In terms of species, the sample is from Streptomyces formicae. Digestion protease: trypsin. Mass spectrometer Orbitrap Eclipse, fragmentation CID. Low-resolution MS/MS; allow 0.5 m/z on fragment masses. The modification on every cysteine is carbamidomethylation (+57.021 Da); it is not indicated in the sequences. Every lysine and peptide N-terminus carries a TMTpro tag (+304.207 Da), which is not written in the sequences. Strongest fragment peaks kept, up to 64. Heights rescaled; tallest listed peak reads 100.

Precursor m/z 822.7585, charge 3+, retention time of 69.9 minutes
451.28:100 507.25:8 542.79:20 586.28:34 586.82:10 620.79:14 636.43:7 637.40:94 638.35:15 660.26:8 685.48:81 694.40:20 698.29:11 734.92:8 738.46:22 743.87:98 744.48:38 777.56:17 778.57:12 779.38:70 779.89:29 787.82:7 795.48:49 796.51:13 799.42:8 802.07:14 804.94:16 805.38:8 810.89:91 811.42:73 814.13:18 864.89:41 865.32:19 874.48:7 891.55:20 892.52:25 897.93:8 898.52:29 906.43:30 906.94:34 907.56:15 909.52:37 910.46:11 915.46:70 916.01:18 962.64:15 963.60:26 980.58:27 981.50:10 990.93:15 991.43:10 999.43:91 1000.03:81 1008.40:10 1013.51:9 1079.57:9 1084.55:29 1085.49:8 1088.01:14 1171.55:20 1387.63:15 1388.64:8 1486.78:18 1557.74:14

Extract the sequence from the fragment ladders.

Precursor m/z 822.7585 at 3+ works out to 2465.254 Da neutral mass.

y series, read from the C-terminus, beginning at water plus a proton (19.018):
y1 451.28: +432.26 = K(+304.21)
y2 637.40: +186.12 = W
y3 738.46: +101.06 = T
y4 795.48: +57.02 = G
y5 909.52: +114.04 = N
y6 980.58: +71.06 = A
y7 1079.57: +98.99 = V
End of the y ladder to MH+: 1386.69 = an unread stretch

In the b series, reading runs from the N-terminus and begins at a proton (1.007):
b(n) 698.29: +697.28 = an unread stretch
b(n) 799.42: +101.13 = T
b(n) 898.52: +99.10 = V
b(n) 1013.51: +114.99 = D
b(n) 1084.55: +71.04 = A
b(n) 1171.55: +87.00 = S
b(n) 1387.63: +216.08 = tentatively D + T, or E + S, order unknown
b(n) 1486.78: +99.15 = V
b(n) 1557.74: +70.96 = A

The steps fix {697.28}TVDAS{216.08}VANGTWK, where a mass stands for residues that they leave open.

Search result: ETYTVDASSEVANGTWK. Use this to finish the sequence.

Gap 697.28 -> [TMTpro]-ETY (697.361)
Gap 216.08 -> SE (216.075)
Peptide mass: 2465.257 Da (calculated).

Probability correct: 0.99
Peak identities:
| m/z | ion |
|---|---|
| 451.28 | y1 +K |
| 637.40 | y2 +W |
| 738.46 | y3 +T |
| 795.48 | y4 +G |
| 909.52 | y5 +N |
| 980.58 | y6 +A |
| 1079.57 | y7 +V |
| 698.29 | b3 +ETY |
| 799.42 | b4 +T |
| 898.52 | b5 +V |
| 1013.51 | b6 +D |
| 1084.55 | b7 +A |
| 1171.55 | b8 +S |
| 586.28 | b8++ |
| 1387.63 | b10 +SE |
| 694.40 | b10++ |
| 1486.78 | b11 +V |
| 743.87 | b11++ |
| 1557.74 | b12 +A |
| 779.38 | b12++ |
| 864.89 | b14++ +NG |
| 915.46 | b15++ +T |
| 777.56 | y4-H2O |
| 891.55 | y5-H2O |
| 892.52 | y5-NH3 |
| 962.64 | y6-H2O |
| 963.60 | y6-NH3 |
| 620.79 | b9-H2O++ |
| 685.48 | b10-H2O++ |
| 734.92 | b11-H2O++ |
| 906.43 | b15-H2O++ |
| 999.43 | b16-H2O++ |
| 507.25 | a2 or b6++ |
| 638.35 | y2 13C |
| 796.51 | y4 13C |
| 910.46 | y5 13C |
| 981.50 | y6 13C |
| 1085.49 | b7 13C |
| 1388.64 | b10 13C |